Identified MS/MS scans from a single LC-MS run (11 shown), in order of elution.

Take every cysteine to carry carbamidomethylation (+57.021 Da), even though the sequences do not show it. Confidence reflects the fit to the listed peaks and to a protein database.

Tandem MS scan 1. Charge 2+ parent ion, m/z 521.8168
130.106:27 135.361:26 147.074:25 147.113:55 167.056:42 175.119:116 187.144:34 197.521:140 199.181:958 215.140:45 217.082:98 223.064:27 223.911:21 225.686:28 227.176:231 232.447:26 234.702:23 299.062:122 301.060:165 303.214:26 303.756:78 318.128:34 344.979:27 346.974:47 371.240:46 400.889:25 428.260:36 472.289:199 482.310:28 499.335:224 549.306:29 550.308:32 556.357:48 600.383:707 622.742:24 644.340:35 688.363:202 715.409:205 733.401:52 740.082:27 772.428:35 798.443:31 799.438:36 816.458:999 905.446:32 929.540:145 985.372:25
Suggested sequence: IITDTPVRK
Probability: 0.99
Mods: none; Cleavages seen: 7 of 8; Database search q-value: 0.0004
Peak labels:
147.113  y1
187.144  int IT-CO
199.181  a2
215.140  int IT
217.082  int TD
227.176  b2
303.214  y2
318.128  int TDT
482.310  y4-NH3
499.335  y4
600.383  y5
715.409  y6
798.443  y7-H2O
799.438  y7-NH3
816.458  y7
929.540  y8

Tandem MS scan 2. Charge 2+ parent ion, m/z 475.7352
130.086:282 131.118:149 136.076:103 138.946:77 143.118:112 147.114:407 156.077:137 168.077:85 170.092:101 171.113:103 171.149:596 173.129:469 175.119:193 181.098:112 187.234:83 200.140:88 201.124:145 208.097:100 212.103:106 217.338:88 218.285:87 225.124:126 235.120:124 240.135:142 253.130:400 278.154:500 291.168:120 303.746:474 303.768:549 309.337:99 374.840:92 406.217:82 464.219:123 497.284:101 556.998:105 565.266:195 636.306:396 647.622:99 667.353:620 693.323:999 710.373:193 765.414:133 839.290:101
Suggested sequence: GSLGATGEMK
Probability: 0.99
Mods: none; Cleavages seen: 6 of 9; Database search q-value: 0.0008
Peak labels:
130.086  y1-NH3
147.114  y1
240.135  b3-H2O
278.154  y2
464.219  y4
565.266  y5
636.306  y6
693.323  y7

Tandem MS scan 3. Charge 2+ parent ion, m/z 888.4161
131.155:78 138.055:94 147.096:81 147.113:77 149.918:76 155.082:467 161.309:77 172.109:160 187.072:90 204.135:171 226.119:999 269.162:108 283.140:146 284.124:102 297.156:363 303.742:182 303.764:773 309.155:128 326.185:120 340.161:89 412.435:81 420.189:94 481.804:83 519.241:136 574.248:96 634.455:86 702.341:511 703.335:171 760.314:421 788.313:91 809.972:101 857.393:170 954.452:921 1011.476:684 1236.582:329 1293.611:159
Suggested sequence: GEPGAAGPQGPPGPSGEEGK
Probability: 0.99
Mods: none; Cleavages seen: 11 of 19; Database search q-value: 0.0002
Peak labels:
147.113  y1
187.072  b2
204.135  y2
226.119  int PGA
283.140  int GPQ
284.124  b3
297.156  int PGAA
309.155  int GPPG
340.161  int GPQG
519.241  y5
703.335  y7
857.393  y9
954.452  y10
1011.476  y11
1236.582  y13
1293.611  y14

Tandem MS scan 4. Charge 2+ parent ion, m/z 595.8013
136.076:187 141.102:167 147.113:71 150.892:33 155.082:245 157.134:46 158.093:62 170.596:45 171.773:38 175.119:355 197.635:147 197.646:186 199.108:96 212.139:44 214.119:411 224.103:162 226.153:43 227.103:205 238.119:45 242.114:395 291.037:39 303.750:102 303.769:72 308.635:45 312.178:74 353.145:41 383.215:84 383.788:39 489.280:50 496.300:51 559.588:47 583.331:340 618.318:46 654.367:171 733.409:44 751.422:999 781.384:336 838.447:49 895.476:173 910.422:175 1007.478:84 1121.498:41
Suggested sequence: (pyro)-QSPGSPASLAHR
Probability: 0.99
Mods: cyclisation to pyroglutamate on the N-terminus; Cleavages seen: 9 of 11; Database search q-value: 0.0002
Peak labels:
155.082  int PG
158.093  y1-NH3
175.119  y1
224.103  int SPG-H2O
242.114  int SPG
312.178  y2
353.145  b4
383.215  y3
496.300  y4
583.331  y5
654.367  y6
733.409  y7-H2O
751.422  y7
838.447  y8
895.476  y9
Probably co-isolated: LAPEYEAAATR (2+), giving y5 489.280, y6 618.318, y7 781.384, y8 910.422, y9 1007.478

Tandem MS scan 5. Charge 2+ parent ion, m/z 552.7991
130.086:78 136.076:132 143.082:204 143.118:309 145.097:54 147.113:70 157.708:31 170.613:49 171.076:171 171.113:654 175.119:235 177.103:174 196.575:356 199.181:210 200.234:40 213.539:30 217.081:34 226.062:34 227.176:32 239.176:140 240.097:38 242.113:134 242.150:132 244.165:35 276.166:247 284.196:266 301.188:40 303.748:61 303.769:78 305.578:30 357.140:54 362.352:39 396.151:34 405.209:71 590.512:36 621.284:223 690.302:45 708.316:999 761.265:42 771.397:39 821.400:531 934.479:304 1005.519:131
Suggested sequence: VALISSEETR
Probability: 0.99
Mods: none; Cleavages seen: 8 of 9; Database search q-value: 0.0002
Peak labels:
143.118  a2
171.113  b2
175.119  y1
199.181  int LI-CO
217.081  int SE
227.176  int LI
276.166  y2
284.196  b3
405.209  y3
621.284  y5
690.302  y6-H2O
708.316  y6
821.400  y7
934.479  y8
1005.519  y9

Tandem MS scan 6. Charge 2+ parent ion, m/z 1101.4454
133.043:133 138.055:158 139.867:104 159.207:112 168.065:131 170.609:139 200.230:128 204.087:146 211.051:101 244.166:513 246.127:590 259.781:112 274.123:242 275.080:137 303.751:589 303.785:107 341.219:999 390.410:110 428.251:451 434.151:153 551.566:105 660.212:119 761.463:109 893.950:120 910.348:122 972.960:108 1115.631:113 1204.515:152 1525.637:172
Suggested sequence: CICNEGYTGEDCSEVSPPK
Probability: 0.90
Mods: only the fixed ones; Cleavages seen: 7 of 18; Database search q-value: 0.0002
Peak labels:
133.043  a1
244.166  y2
246.127  a2
274.123  b2
275.080  int CN
341.219  y3
428.251  y4
434.151  b3
660.212  b5-NH3
1204.515  y11
1525.637  y14

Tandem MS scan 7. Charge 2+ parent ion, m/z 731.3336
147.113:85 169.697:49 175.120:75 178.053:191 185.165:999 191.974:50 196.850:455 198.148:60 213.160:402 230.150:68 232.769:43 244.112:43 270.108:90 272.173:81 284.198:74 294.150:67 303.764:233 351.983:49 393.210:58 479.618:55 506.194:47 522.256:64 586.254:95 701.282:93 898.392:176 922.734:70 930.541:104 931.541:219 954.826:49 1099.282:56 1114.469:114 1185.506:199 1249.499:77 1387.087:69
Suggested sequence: LVASENFDEYM(ox)K
Probability: 0.99
Mods: oxidation on M11; Cleavages seen: 6 of 11; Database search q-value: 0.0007
Peak labels:
147.113  y1
185.165  a2
213.160  b2
230.150  y2-CH4SO
284.198  b3
294.150  y2
522.256  y4-CH4SO
586.254  y4
701.282  y5
898.392  y7-CH4SO
1114.469  y9-CH4SO
1185.506  y10-CH4SO
1249.499  y10

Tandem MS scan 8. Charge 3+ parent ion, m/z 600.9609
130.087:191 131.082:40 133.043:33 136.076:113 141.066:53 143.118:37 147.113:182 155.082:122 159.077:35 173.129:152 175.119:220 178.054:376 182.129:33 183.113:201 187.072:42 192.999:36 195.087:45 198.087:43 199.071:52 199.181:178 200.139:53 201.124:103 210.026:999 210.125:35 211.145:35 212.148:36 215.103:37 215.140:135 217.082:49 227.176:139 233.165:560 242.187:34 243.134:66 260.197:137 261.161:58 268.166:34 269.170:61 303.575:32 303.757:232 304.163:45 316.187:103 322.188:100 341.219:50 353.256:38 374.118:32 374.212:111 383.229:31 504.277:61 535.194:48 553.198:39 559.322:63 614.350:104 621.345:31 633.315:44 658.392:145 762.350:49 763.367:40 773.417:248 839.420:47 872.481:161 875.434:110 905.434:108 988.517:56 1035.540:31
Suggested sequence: FIEGGDGHLLEDEEIK
Probability: 0.90
Mods: none; Cleavages seen: 7 of 15; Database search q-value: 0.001
Peak labels:
130.087  y1-NH3
147.113  y1
233.165  a2
242.187  y2-H2O
260.197  y2
261.161  b2
374.118  int EDE
633.315  y5
762.350  y6
875.434  y7
988.517  y8

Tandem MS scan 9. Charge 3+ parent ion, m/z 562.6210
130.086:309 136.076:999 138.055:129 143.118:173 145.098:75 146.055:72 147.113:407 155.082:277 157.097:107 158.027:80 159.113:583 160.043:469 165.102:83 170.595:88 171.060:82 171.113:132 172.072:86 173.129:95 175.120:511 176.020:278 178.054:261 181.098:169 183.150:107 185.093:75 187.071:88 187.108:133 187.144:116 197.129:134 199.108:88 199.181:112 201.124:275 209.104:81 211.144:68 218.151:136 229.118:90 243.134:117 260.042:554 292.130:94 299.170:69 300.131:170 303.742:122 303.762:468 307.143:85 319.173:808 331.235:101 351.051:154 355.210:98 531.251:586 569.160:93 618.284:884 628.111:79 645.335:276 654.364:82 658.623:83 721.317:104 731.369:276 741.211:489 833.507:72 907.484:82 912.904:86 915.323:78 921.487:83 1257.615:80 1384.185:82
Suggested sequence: SVNGQIENLISPDGSR
Probability: 0.90
Mods: none; Cleavages seen: 6 of 15; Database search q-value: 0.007
Peak labels:
159.113  a2
175.120  y1
187.108  b2
299.170  int GQI
300.131  int NGQ
319.173  y3
531.251  y5
618.284  y6
731.369  y7

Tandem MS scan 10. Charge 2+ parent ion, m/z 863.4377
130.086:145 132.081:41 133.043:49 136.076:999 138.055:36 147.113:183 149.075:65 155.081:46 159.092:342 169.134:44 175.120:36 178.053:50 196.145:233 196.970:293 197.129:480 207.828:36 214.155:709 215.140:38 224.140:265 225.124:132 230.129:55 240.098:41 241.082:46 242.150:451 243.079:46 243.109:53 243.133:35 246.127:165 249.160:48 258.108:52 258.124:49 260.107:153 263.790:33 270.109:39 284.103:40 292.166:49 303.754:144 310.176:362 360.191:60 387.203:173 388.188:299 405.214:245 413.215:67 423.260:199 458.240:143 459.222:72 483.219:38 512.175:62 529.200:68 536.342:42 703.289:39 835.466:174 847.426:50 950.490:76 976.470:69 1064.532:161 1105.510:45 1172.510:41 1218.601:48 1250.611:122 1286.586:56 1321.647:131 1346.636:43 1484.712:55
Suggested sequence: QLYAWNDGNQIIYK
Probability: 0.99
Mods: none; Cleavages seen: 10 of 13; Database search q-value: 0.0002
Peak labels:
130.086  y1-NH3
136.076  Imm-Y
147.113  y1
159.092  Imm-W
214.155  a2
224.140  b2-H2O
225.124  b2-NH3
230.129  int AW-CO
242.150  b2
243.109  int NQ
258.124  int AW
292.166  y2-H2O
310.176  y2
387.203  b3-H2O
388.188  b3-NH3
405.214  b3
413.215  int GNQI
423.260  y3
458.240  b4-H2O
459.222  b4-NH3
536.342  y4
835.466  y7
950.490  y8
1064.532  y9
1172.510  b10-H2O
1250.611  y10
1286.586  b11-NH3
1321.647  y11
1484.712  y12

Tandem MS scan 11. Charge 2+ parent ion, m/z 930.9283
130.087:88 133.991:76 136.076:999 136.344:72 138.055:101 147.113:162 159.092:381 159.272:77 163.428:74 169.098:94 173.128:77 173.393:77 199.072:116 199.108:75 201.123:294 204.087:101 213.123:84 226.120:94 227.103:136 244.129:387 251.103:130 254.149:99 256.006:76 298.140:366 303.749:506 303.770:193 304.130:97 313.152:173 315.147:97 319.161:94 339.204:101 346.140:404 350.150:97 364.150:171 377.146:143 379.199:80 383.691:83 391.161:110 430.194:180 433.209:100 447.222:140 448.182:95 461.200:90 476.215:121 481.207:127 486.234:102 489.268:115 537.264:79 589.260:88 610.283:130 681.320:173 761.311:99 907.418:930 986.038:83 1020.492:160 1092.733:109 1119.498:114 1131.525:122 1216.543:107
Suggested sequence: ESFYWQLPEAYQGDK
Probability: 0.99
Mods: none; Cleavages seen: 8 of 14; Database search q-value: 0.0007
Peak labels:
130.087  y1-NH3
136.076  Imm-Y
147.113  y1
159.092  Imm-W
199.072  b2-H2O
199.108  int PE-CO
227.103  int PE
244.129  y2-H2O
298.140  int PEA
315.147  int WQ
319.161  y3
339.204  int QLP
346.140  b3-H2O
350.150  int YW
364.150  b3
430.194  y4-NH3
447.222  y4
461.200  int PEAY
589.260  int PEAYQ
610.283  y5
681.320  y6
907.418  y8
1020.492  y9
1131.525  y10-NH3

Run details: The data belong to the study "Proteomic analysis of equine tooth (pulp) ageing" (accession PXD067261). The sample was taken from Equus caballus. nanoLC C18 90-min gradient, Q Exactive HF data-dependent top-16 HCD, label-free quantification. Experimental condition: material: dental pulp of cheek tooth; extract: guanidine hydrochloride extract. Protease for the digest: trypsin. Spectra from Q Exactive HF.